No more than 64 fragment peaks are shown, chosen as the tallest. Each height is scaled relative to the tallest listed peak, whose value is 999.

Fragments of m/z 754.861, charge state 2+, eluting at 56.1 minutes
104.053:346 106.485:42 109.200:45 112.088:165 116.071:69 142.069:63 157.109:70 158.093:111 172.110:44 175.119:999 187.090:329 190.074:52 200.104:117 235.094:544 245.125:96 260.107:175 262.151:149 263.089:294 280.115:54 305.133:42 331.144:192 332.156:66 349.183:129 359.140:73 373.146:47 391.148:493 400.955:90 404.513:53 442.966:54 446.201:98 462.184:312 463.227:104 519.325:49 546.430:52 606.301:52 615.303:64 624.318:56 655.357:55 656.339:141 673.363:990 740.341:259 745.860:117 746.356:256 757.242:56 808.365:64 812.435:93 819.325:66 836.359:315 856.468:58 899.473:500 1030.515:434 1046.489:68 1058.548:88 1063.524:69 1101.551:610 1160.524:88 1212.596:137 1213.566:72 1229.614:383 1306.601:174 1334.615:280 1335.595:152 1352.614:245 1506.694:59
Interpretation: MMQAMSRPLNSSR, 0.99
Molecular formula: C59H105N21O19S3 | Monoisotopic mass: 1507.7058 Da | Backbone bonds with an ion: 8 of 12 | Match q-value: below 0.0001 | Protein: Enoyl-CoA hydratase/isomerase domain-containing protein (LtaPh_3633800, A0A640KUU3) | Species: Leishmania tarentolae | Neutral mass: 1507.707 Da
Labelled peaks:
104.053 → imm(M)
112.088 → imm(R-NH3)
157.109 → y1-H2O
158.093 → y1-NH3
172.110 → internal QA-CO
175.119 → y1
200.104 → internal QA
235.094 → a2
245.125 → y2-NH3
260.107 → internal MQ
262.151 → y2
263.089 → b2
331.144 → internal MQA
332.156 → y3-NH3
349.183 → y3
391.148 → b3
446.201 → y4-NH3
462.184 → b4
463.227 → y4
615.303 → y11-NH3(2+)
655.357 → y6-H2O
656.339 → y6-NH3
673.363 → y6
745.860 → precursor-H2O(2+)
746.356 → precursor-NH3(2+)
808.365 → a7
812.435 → y7-NH3
819.325 → b7-NH3
836.359 → b7
899.473 → y8-NH3
1030.515 → y9-NH3
1046.489 → b9
1101.551 → y10-NH3
1229.614 → y11-NH3
1306.601 → a12
1334.615 → b12

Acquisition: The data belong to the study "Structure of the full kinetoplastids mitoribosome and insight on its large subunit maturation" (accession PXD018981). The study covers Leishmania tarentolae and Trypanosoma cruzi cruzi. Proteins were cut into peptides with trypsin. Mass spectrometer used: Q Exactive.